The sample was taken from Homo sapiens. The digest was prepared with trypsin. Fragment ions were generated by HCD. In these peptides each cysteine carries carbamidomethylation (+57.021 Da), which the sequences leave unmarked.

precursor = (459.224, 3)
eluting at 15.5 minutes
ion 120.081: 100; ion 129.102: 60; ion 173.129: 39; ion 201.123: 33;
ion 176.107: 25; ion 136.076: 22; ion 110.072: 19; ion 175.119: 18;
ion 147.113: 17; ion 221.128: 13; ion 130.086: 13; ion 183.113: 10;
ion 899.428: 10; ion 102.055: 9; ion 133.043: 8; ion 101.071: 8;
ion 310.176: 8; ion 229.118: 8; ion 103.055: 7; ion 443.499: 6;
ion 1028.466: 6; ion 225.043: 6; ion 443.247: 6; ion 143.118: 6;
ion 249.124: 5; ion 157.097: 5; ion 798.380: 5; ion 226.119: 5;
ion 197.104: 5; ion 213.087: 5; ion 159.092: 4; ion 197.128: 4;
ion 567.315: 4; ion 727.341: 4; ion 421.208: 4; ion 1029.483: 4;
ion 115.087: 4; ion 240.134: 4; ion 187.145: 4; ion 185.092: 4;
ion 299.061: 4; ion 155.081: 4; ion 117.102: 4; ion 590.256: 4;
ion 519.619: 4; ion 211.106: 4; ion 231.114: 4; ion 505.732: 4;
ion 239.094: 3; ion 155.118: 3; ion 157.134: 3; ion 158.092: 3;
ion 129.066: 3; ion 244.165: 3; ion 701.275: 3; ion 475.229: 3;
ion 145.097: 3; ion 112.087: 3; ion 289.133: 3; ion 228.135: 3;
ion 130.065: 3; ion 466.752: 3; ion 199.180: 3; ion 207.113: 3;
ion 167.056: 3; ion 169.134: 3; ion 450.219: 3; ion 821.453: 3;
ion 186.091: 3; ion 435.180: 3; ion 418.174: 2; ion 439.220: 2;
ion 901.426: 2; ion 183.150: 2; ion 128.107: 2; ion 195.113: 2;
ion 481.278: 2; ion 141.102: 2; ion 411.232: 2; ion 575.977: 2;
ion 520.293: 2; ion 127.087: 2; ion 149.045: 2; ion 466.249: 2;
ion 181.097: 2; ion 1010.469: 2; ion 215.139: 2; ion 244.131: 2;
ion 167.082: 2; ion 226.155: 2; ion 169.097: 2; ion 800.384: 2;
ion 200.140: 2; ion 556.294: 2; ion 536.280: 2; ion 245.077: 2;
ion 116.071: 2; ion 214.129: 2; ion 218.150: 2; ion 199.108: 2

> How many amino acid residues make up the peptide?
The peptide is 11 residues long.

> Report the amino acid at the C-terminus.
Lysine, written K.

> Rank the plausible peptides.
FTVETACKEYK
Reliability: firm
Competing matches: none

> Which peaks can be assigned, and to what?
y1+	147.113
y2+	310.176
y3+	439.220
y4+	567.315
y5+	727.341
y6+	798.380
y7+	899.428
y7++	450.219
y8+	1028.466
b2+	249.124
y1-H2O+	129.102
y1-NH3+	130.086
y3-H2O+	421.208
y3-H2O++	211.106
y8-H2O+	1010.469
y8-H2O++	505.732
b2-H2O+	231.114
a2+	221.128
internal CKE	418.174
E immonium	102.055
F immonium	120.081
C(cam) immonium	133.043
Y immonium	136.076

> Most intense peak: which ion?
For m/z 120.081, the assignment is F immonium: the immonium ion of phenylalanine.